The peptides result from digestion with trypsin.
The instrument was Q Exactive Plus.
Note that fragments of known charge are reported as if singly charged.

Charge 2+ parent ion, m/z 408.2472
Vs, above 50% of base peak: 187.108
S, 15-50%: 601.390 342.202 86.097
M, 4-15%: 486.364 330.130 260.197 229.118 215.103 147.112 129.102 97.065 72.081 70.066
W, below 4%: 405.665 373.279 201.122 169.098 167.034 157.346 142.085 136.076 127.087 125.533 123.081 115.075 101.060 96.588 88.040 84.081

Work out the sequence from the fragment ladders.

Neutral mass 814.480 Da (precursor m/z 408.2472, 2+).

y ions in order from the C-terminus, measured from water plus a proton (19.018):
y1 147.112: +128.094 = K
y2 260.197: +113.085 = L/I
y3 373.279: +113.082 = L/I
y4 486.364: +113.085 = L/I
y5 601.390: +115.026 = D
Taking the last y ion from MH+ leaves 214.10 = tentatively D + V, order unknown

Starting from a proton (1.007), the b series reads from the N-terminus:
b2 215.103: +214.096 = tentatively D + V, order unknown
b3 330.130: +115.027 = D

From these steps alone: {214.096}DLLLK. Mass does not tell L from I, so L stands for either.

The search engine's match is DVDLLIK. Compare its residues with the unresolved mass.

214.096 = DV (calculated 214.095)
Total: 814.480 Da calculated, 814.480 Da from the precursor.

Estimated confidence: 99%
Peaks accounted for: immonium V = 72.081 | immonium K-NH3 = 84.081 | immonium L/I = 86.097 | a1 = 88.040 | y1-H2O = 129.102 | y1 = 147.112 | a2 = 187.108 | DL-CO internal = 201.122 | b2 = 215.103 | DL internal = 229.118 | y2 = 260.197 | b3 = 330.130 | DLL internal = 342.202 | y3 = 373.279 | y4 = 486.364 | y5 = 601.390